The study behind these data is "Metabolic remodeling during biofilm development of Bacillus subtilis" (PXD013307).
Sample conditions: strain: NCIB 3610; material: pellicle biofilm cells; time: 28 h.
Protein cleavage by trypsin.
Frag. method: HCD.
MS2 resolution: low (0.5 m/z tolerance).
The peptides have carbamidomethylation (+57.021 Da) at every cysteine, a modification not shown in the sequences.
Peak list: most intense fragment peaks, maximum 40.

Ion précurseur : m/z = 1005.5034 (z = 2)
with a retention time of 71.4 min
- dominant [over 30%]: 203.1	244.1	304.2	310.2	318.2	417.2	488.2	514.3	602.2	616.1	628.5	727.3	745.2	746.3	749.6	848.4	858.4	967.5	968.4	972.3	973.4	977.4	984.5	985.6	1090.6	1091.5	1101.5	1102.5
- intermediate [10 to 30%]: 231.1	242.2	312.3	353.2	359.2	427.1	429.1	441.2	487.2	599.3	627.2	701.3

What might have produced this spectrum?
VMENM(+15.99)DAIIEFVDQLVK [0.98]

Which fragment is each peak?
203.1,a2
231.1,b2
359.2,y3
487.2,y4
602.2,y5
701.3,y6
848.4,y7
977.4,y8
1090.6,y9
1091.5,y9 M+1